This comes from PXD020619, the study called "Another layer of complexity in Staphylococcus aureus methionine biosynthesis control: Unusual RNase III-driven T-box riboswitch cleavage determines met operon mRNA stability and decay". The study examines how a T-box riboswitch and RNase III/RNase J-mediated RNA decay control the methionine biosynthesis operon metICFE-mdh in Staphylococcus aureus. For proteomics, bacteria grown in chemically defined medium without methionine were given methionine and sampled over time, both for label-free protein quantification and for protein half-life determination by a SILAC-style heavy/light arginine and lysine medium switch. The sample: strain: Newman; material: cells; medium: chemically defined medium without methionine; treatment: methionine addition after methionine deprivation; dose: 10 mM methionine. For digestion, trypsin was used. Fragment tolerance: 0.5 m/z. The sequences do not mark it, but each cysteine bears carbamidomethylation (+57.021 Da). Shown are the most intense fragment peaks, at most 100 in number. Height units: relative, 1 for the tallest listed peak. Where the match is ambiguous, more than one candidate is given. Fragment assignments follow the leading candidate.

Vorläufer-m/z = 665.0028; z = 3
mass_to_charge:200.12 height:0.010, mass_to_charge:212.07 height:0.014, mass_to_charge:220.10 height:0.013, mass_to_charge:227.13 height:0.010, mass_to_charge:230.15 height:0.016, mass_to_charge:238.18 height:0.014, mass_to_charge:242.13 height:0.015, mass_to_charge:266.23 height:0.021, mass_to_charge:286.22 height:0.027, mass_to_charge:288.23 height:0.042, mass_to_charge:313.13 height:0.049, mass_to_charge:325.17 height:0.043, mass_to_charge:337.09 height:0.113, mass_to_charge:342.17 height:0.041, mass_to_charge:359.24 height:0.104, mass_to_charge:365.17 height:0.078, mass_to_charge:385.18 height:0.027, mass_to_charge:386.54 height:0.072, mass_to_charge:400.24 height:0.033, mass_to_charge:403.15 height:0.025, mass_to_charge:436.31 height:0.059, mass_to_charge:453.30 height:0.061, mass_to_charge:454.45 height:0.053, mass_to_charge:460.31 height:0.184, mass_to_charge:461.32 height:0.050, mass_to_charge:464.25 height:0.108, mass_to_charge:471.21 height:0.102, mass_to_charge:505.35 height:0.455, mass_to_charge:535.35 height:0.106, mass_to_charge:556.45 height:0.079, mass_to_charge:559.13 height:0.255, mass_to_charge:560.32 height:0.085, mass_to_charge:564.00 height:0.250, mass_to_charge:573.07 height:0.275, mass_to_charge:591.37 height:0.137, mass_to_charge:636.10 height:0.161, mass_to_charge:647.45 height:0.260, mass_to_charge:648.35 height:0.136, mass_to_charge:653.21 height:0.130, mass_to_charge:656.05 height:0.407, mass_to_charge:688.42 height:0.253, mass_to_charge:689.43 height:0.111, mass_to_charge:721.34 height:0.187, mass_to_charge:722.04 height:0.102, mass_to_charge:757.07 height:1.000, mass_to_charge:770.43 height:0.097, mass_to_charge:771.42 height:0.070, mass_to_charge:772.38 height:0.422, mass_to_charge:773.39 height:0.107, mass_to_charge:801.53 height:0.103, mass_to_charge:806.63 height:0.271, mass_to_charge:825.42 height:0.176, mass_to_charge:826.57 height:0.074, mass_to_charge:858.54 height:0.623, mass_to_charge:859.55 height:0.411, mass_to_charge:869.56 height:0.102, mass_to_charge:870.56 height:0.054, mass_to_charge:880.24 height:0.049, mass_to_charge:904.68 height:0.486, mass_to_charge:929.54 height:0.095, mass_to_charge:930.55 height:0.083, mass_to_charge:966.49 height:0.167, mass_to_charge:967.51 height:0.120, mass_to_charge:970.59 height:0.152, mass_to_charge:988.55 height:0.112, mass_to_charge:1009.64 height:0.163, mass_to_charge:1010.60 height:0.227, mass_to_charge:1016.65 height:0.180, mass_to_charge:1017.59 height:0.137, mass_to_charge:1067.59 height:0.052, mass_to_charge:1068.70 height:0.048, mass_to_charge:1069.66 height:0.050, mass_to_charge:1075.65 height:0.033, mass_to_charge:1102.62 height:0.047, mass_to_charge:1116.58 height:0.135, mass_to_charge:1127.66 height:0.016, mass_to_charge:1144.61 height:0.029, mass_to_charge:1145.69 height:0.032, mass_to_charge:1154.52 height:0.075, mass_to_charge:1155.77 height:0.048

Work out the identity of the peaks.
y(13)++ (757.07) | y(16)++ (904.68) | y(8)++ or y(13)+++ (505.35) | y(6)+ (772.38) | y(11)-H2O++ (656.05) | y(14)++ (806.63) | b(7)-H2O+ (647.45) | y(12)++ (721.34) | b(10)-H2O+ (966.49) | y(8)+ (1009.64) | y(10)++ (591.37) | b(7)-H2O+ 13C (648.35) | b(10)-H2O+ 13C (967.51) | b(5)-NH3+ (464.25) | y(6)+ 13C (773.39) | b(6)-NH3+ (535.35) | b(9)+ (869.56) | b(4)-NH3+ (365.17) | a(5)+ (453.30) | b(9)+ 13C (870.56) | b(11)-H2O+ (1067.59) | b(3)-NH3+ (266.23)

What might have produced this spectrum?
* QGPVVAIFGDTK(+8.01)PCSNER(+10.01) | 99%